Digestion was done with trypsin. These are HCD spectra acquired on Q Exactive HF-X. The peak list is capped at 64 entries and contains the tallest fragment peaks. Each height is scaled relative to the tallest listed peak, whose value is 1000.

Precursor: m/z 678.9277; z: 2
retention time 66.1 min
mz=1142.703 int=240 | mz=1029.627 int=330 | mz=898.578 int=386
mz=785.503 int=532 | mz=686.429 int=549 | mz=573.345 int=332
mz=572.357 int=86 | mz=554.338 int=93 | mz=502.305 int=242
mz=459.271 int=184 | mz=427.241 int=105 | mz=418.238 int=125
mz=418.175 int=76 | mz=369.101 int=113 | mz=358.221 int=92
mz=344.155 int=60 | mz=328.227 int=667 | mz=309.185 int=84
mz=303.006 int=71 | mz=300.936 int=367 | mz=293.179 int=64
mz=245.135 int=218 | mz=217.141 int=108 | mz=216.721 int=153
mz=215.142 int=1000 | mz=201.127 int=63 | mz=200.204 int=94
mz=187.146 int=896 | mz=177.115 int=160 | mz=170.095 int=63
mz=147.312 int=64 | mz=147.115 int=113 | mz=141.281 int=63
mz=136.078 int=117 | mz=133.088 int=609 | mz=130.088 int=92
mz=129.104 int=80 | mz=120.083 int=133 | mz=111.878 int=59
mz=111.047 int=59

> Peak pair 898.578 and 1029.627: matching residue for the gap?
Difference 131.049, in line with methionine (M) (residue mass 131.040).

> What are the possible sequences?
#1 TLLMLVLANQLK, 0.99

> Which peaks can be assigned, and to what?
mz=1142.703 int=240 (y10) | mz=1029.627 int=330 (y9) | mz=898.578 int=386 (y8)
mz=785.503 int=532 (y7) | mz=686.429 int=549 (y6) | mz=573.345 int=332 (y5)
mz=572.357 int=86 (b5) | mz=554.338 int=93 (b5-H2O) | mz=502.305 int=242 (y4)
mz=459.271 int=184 (b4) | mz=427.241 int=105 (?) | mz=418.238 int=125 (?)
mz=418.175 int=76 (?) | mz=369.101 int=113 (?) | mz=358.221 int=92 (internal-LLM)
mz=344.155 int=60 (?) | mz=328.227 int=667 (b3) | mz=309.185 int=84 (?)
mz=303.006 int=71 (?) | mz=300.936 int=367 (?) | mz=293.179 int=64 (?)
mz=245.135 int=218 (internal-LM) | mz=217.141 int=108 (internal-LM-CO) | mz=216.721 int=153 (?)
mz=215.142 int=1000 (b2) | mz=201.127 int=63 (?) | mz=200.204 int=94 (?)
mz=187.146 int=896 (a2) | mz=177.115 int=160 (?) | mz=170.095 int=63 (?)
mz=147.312 int=64 (?) | mz=147.115 int=113 (y1) | mz=141.281 int=63 (?)
mz=136.078 int=117 (?) | mz=133.088 int=609 (?) | mz=130.088 int=92 (y1-NH3)
mz=129.104 int=80 (y1-H2O) | mz=120.083 int=133 (?) | mz=111.878 int=59 (?)
mz=111.047 int=59 (?)

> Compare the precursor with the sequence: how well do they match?
The calculated m/z is 678.9178, so the error is +14.6 ppm.

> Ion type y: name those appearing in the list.
y1, y4, y5, y6, y7, y8, y9 and y10.

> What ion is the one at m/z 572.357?
For m/z 572.357, the assignment is b5: the first 5 residues (TLLML), charge 1+.